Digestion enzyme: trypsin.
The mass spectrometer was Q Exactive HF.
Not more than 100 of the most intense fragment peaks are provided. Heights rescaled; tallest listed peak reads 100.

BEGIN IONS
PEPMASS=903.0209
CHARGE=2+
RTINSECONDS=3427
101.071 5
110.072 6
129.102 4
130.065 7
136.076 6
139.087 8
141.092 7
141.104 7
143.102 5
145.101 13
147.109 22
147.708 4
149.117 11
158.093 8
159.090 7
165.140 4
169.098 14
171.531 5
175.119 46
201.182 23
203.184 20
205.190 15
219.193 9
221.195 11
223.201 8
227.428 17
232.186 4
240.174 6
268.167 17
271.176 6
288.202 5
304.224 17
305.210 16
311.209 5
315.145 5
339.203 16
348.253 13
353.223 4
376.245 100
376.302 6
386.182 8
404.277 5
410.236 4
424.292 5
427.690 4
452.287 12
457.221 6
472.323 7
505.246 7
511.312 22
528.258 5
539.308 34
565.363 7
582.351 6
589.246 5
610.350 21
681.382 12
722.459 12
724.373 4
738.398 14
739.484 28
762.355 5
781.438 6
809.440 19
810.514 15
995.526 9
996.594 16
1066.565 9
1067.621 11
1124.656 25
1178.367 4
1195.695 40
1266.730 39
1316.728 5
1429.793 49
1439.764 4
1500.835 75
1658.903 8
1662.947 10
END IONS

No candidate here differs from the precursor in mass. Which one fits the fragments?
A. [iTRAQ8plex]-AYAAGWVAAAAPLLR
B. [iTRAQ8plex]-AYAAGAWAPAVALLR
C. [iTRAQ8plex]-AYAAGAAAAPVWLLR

The peptide is [iTRAQ8plex]-AYAAGAWAPAVALLR (B).

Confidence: 0.99
Explained peaks:
b1+	376.245
y14+	1429.793
y1+	175.119
y12+	1195.695
y13+	1266.730
b2+	539.308
y7+	739.484
y11+	1124.656
a2+	511.312
b3+	610.350
b6+	809.440
int PAV	268.167
int APAV	339.203
cleaved tag	305.210
y9+	996.594
y8+	810.514
b5+	738.398
int AP	169.098
a1+	348.253
y7-NH3+	722.459
int PAVAL	452.287
b4+	681.382
y10+	1067.621
b8+	1066.565
b7+	995.526
y1-NH3+	158.093
int AGAW	386.182
imm W	159.090
y4+	472.323
imm Y	136.076
y2-NH3+	271.176
a3+	582.351
y2+	288.202
int GAW	315.145